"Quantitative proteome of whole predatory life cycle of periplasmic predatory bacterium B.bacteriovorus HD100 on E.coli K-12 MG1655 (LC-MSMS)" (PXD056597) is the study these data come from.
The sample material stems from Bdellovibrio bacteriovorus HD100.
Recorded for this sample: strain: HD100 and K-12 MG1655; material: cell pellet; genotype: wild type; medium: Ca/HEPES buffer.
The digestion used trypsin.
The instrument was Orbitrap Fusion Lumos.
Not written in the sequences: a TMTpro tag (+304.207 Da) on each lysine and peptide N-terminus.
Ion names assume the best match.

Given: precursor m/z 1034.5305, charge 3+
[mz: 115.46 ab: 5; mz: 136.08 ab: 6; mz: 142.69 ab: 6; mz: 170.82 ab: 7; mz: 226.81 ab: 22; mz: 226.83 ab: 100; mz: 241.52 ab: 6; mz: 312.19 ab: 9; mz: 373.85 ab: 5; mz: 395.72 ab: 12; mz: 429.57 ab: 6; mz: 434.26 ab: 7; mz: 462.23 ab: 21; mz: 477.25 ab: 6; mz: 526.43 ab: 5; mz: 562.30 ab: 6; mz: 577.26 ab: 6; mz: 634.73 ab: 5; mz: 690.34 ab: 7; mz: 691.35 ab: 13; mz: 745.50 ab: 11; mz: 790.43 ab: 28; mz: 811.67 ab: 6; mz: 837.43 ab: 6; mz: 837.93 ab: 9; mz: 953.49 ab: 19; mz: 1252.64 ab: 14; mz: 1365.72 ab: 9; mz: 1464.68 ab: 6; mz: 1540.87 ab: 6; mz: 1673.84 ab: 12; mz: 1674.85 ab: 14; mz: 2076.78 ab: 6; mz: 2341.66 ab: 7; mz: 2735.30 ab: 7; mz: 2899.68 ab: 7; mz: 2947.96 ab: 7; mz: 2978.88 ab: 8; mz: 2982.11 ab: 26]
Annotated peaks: 136.08 imm. Y | 434.26 b1 | 462.23 y4 | 690.34 y13^2 | 691.35 b3 | 790.43 b4 | 953.49 b5 | 1252.64 b8 | 1365.72 b9
Putative IDs:
#1 EQEVYLGEIPLM[Oxidation]TANGSFIINGTER - very likely
Elemental formula: C130[13C]7H218N32[15N]2O45S
Explained intensity: 26%
Backbone bonds with an ion: 8 of 24
Protein: DNA-directed RNA polymerase subunit beta (rpoB, Q6MJ09)
Protein's organism: Bdellovibrio bacteriovorus
Precursor neutral mass: 3100.570 Da